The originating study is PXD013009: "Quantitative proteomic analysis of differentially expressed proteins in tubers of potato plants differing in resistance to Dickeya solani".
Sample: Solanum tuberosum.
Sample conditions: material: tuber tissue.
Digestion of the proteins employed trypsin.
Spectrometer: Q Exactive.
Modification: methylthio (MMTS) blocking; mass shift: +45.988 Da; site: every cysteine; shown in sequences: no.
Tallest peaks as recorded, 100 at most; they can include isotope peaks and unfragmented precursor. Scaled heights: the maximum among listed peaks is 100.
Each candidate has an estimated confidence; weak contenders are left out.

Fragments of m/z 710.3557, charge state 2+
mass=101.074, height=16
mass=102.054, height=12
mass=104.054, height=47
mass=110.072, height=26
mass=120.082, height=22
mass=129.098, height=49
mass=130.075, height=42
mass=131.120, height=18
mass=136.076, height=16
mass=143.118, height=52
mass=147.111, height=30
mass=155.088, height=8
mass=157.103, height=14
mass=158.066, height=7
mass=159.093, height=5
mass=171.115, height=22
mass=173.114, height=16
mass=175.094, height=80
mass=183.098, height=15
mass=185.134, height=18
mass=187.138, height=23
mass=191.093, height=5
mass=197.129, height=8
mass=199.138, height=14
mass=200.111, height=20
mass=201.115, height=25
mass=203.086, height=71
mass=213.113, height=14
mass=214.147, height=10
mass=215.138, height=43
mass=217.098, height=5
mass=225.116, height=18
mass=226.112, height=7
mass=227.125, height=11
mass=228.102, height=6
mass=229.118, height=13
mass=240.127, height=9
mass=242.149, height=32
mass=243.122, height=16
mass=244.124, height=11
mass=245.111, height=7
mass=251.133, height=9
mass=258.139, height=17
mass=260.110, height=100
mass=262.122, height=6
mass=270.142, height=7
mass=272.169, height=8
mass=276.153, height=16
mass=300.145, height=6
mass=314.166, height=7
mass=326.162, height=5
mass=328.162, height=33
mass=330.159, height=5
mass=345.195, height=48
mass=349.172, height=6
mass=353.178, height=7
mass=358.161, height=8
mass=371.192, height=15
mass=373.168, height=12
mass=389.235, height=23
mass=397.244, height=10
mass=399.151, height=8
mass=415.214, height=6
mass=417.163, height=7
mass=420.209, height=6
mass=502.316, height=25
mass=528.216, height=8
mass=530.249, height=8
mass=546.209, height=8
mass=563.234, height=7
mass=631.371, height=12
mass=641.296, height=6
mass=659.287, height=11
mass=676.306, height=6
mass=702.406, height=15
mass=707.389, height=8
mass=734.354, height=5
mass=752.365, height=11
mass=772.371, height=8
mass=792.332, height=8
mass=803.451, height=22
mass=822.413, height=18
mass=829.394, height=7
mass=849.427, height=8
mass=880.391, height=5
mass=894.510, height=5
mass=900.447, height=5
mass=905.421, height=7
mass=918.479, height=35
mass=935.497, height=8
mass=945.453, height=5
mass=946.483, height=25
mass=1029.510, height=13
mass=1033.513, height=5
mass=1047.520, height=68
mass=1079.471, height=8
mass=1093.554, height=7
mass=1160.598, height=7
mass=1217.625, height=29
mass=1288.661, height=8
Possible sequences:
1) MAGIEDTAELLEK [99%]
Chemical formula: C60H102N14O23S
Protein: phosphoenolpyruvate carboxylase (KY290_020307, A0ABQ7UYD7)
Species: Solanum tuberosum
Measured neutral mass: 1418.697 Da
Residues whose order the peaks leave open: none
Annotation: immonium E 102.05 | immonium M 104.05 | y1 147.11 | b2 203.09 | internal-AGI 242.15 | b3 260.11 | y2 276.15 | internal-IED 358.16 | internal-AGIE 371.19 | y3 389.24 | internal-EDTA 417.16 | y4 502.32 | y5 631.37 | y6 702.41 | y7 803.45 | y8 918.48 | y9-H2O 1029.51 | y9 1047.52 | y10 1160.60 | y11 1217.63 | y12 1288.66